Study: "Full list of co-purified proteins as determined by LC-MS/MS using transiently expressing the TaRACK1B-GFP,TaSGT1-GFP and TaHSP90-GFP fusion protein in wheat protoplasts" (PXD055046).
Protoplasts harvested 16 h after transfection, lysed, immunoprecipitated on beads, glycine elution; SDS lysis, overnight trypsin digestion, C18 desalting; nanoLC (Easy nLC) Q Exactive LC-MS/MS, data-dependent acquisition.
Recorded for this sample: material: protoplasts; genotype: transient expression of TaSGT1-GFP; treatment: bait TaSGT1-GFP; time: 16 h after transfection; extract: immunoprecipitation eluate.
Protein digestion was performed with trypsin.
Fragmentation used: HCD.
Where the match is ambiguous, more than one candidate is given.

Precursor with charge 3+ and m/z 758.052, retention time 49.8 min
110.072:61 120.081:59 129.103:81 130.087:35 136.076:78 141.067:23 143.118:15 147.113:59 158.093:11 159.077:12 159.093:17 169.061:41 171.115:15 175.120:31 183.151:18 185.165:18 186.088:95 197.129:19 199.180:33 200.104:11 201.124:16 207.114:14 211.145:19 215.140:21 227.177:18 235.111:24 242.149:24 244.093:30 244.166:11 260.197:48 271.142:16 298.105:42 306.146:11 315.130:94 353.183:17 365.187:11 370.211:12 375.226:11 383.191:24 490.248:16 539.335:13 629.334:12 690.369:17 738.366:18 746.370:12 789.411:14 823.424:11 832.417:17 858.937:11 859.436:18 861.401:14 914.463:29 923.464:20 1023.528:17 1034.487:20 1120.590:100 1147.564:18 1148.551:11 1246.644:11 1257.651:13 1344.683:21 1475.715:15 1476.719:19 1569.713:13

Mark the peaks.
y1 +K 147.113
y2 +I 260.197
y3 +D 375.226
y4 +D 490.248
y6 +TV 690.369
y10 1120.590
y11 +H 1257.651
y11^2 629.334
y12 +S 1344.683
y13 +M 1475.715
y13^2 738.366
y15^2 +AV 823.424
y16^2 +A 858.937
b2 +AN 186.088
b3 +E 315.130
y1-H2O 129.103
y1-NH3 130.087
b2-NH3 169.061
b3-NH3 298.105
a2 158.093
int. AV-CO 143.118
int. AV 171.115
int. QA 200.104
int. VT 201.124
int. IQ 242.149
int. NE 244.093
int. QAA 271.142
int. QAAV 370.211
imm H 110.072
imm F 120.081
y16^2 M+1 859.436
y13 M+1 1476.719

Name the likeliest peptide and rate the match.
  ANEIQAAVMSHPSFVTVDDIK [0.90]

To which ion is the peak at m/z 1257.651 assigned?
The annotation at m/z 1257.651 is y11, which stands for the last 11 residues (HPSFVTVDDIK), charge 1+.

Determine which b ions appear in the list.
b2 and b3.